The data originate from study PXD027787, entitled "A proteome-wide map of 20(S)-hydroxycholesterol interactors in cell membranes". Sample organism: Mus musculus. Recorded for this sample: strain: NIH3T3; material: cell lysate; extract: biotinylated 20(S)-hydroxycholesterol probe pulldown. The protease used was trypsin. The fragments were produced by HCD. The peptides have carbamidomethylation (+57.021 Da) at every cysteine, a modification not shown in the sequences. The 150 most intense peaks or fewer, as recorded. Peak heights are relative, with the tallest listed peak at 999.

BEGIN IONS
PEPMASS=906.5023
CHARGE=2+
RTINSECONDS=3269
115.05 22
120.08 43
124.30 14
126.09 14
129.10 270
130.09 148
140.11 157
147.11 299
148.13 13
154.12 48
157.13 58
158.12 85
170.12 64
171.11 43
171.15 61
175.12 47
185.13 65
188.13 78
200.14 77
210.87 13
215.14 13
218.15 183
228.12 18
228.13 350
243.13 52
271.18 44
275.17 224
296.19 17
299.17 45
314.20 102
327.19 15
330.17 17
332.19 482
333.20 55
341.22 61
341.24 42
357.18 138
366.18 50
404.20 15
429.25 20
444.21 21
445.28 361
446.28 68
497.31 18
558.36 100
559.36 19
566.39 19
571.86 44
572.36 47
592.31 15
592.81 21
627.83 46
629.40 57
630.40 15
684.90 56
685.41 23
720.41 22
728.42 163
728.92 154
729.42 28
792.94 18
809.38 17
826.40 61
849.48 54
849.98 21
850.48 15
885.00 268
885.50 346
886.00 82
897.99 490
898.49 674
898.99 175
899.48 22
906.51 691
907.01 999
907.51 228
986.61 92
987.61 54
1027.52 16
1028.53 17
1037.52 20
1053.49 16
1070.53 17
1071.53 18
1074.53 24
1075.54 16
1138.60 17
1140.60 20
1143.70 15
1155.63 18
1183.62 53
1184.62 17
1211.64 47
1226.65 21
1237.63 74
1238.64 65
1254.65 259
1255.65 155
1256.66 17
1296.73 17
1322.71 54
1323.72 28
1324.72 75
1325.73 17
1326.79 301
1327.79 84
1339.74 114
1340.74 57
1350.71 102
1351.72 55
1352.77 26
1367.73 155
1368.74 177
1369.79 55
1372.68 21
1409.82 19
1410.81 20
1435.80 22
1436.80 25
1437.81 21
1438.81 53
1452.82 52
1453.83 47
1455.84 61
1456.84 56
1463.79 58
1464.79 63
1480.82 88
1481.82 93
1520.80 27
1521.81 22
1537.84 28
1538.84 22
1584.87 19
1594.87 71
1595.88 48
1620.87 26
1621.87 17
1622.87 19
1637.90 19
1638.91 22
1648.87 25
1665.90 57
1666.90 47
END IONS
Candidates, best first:
1) [Carbamyl]-ALESPERPFLAILGGAK [0.80]
Identified fragments: 147.11 is y1 | 218.15 is y2 | 275.17 is y3 | 332.19 is y4 | 445.28 is y5 | 558.36 is y6 | 629.40 is y7 | 986.61 is y10 | 571.86 is y11²⁺ | 684.90 is y13²⁺ | 1455.84 is y14 | 728.42 is y14²⁺ | 1584.87 is y15 | 792.94 is y15²⁺ | 849.48 is y16²⁺ | 115.05 is b1 | 228.13 is b2 | 357.18 is b3 | 444.21 is b4 | 826.40 is b7 | 1070.53 is b9 | 1183.62 is b10 | 592.31 is b10²⁺ | 1254.65 is b11 | 627.83 is b11²⁺ | 1367.73 is b12 | 1480.82 is b13 | 1537.84 is b14 | 1594.87 is b15 | 1665.90 is b16 | 129.10 is y1-H2O | 130.09 is y1-NH3 | 1438.81 is y14-NH3 | 809.38 is b7-NH3 | 1053.49 is b9-NH3 | 1237.63 is b11-NH3 | 1350.71 is b12-NH3 | 1463.79 is b13-NH3 | 1520.80 is b14-NH3 | 1648.87 is b16-NH3 | 200.14 is a2 | 1226.65 is a11 | 1339.74 is a12 | 1452.82 is a13 | 1637.90 is a16 | 897.99 is prec-NH3²⁺ | 906.51 is prec²⁺ | 157.13 is int LA-CO | 171.11 is int LG | 185.13 is int LA | 215.14 is int LE-CO | 243.13 is int LE | 299.17 is int LGGA | 330.17 is int LES | 341.22 is int ILGG | 429.25 is int PFLA | 120.08 is imm. F | 333.20 is y4+i | 446.28 is y5+i | 559.36 is y6+i | 572.36 is y11²⁺+i | 592.81 is b10²⁺+i | 630.40 is y7+i | 685.41 is y13²⁺+i | 728.92 is y14²⁺+i | 729.42 is y14²⁺+2i | 849.98 is y16²⁺+i | 850.48 is y16²⁺+2i | 898.49 is prec-NH3²⁺+i | 898.99 is prec-NH3²⁺+2i | 907.01 is prec²⁺+i | 907.51 is prec²⁺+2i | 987.61 is y10+i | 1071.53 is b9+i | 1184.62 is b10+i | 1238.64 is b11-NH3+i | 1255.65 is b11+i | 1256.66 is b11+2i | 1340.74 is a12+i | 1368.74 is b12+i | 1453.83 is a13+i | 1456.84 is y14+i | 1464.79 is b13-NH3+i | 1481.82 is b13+i | 1521.81 is b14-NH3+i | 1538.84 is b14+i | 1595.88 is b15+i | 1638.91 is a16+i | 1666.90 is b16+i